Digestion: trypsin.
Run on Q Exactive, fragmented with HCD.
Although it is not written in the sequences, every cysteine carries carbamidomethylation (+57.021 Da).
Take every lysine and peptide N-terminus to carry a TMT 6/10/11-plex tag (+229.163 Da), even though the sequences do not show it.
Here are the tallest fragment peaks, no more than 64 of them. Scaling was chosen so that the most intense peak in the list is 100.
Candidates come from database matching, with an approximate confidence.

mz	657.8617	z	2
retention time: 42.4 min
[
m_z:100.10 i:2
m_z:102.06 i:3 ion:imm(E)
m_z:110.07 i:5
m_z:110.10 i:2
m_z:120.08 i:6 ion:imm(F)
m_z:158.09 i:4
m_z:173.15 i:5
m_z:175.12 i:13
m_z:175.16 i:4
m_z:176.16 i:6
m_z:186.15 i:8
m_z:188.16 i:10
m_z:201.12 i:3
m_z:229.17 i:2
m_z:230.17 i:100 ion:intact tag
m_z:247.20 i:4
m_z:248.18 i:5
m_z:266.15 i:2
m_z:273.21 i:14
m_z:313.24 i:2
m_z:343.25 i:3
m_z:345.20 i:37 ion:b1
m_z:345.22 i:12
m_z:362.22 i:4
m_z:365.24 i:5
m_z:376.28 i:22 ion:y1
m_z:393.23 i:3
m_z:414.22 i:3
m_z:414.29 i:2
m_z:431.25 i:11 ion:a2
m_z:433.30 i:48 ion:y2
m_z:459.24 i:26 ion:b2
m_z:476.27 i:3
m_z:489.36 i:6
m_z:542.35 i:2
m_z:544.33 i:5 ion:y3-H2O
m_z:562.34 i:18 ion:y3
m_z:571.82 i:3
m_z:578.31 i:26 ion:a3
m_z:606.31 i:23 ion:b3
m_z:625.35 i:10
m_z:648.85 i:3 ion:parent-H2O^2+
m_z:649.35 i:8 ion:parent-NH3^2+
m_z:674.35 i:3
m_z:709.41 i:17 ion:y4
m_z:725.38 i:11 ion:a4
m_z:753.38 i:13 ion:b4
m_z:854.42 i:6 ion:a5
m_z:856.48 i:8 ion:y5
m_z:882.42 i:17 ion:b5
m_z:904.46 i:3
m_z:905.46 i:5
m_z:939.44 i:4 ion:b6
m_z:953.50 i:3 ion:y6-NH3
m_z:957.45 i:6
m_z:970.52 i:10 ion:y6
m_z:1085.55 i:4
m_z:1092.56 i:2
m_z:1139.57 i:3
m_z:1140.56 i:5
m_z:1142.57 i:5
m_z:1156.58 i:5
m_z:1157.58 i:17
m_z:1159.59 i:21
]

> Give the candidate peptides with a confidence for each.
DNFFEGK [almost certain]